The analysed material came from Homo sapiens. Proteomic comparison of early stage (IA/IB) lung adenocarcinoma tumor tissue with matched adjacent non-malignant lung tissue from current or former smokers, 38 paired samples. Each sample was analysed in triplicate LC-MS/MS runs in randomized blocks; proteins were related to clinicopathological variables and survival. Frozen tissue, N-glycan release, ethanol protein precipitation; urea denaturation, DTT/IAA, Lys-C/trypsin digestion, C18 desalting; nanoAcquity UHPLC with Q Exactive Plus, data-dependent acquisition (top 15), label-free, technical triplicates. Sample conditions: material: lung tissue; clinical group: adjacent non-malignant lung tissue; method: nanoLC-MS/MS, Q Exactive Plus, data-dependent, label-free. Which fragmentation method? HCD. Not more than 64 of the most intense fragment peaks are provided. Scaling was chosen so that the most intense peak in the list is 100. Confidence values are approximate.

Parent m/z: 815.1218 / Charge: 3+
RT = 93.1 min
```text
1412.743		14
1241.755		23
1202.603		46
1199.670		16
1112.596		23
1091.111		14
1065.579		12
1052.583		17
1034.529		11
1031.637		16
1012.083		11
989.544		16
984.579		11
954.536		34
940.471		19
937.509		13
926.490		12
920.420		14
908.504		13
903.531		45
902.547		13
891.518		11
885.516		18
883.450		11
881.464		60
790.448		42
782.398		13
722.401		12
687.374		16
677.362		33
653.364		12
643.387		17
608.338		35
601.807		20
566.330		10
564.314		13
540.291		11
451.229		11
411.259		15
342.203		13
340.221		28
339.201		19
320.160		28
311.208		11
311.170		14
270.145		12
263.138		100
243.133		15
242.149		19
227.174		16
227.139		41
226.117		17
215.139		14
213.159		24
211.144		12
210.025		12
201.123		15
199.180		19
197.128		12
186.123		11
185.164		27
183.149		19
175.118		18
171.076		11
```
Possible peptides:
- [+42.0106]-ALLAEHLLKPLPADKQIETGPF	99%
Calculated monoisotopic mass: 2442.3522 Da
Mass error: -3.5 ppm
Share of listed intensity explained: 51%
Cleavages seen: 12 of 21
Protein: Glycolipid transfer protein (GLTP, Q9NZD2)
Position in protein: 2-23
Measured neutral mass: 2442.344 Da
Stretches of unproven order: A1-L2, E5-H6, P10-L11, P12-A13, D14-E18, P21-F22
Peaks accounted for: 183.149 PL-CO internal, 199.180 LL-CO internal, 211.144 PL internal, 215.139 IE-CO internal, 227.139 b2+, 227.174 LL internal, 242.149 QI internal, 243.133 IE internal, 263.138 y2+, 320.160 y3+, 340.221 b3+, 411.259 b4+, 451.229 LAEH internal, 601.807 y11++, 653.364 PADKQI internal, 677.362 b6+, 790.448 b7+, 885.516 b8-H2O+, 903.531 b8+, 1012.083 b18++, 1031.637 b9+, 1034.529 y9+, 1052.583 y19++, 1091.111 b20++, 1202.603 y11+, 1241.755 b11+, 1412.743 y13+